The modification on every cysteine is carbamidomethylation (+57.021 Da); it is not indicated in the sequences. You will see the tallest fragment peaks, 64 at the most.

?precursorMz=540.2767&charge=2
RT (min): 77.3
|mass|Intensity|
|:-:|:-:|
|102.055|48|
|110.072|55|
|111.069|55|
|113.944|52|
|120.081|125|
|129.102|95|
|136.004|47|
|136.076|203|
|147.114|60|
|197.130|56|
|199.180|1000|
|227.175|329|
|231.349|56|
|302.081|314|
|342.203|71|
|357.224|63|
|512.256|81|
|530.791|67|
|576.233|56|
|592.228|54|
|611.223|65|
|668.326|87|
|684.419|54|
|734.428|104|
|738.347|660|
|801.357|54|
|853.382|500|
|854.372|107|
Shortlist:
1. LIDPEAYMK, probability 98%
Mods: none; Monoisotopic mass: 1078.5369 Da; Intensity explained: 67%; Species: Liquorilactobacillus hordei; Observed mass: 1078.539 Da
Labelled peaks: 102.055: E immonium, 129.102: y1-H2O, 136.076: Y immonium, 147.114: y1, 199.180: a2, 227.175: b2, 342.203: b3, 512.256: y4, 738.347: y6, 853.382: y7

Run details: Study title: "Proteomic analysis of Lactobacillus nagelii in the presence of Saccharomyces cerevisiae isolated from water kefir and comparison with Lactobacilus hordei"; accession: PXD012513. Conditions of this sample: organism: Liquorilactobacillus hordei; strain: TMW 1.1822; material: whole culture cells; treatment: none (single culture); time: 10 hour; medium: water kefir medium. Proteins were cut into peptides with trypsin. The peptide ions were fragmented by HCD; the mass spectrometer was Q Exactive HF.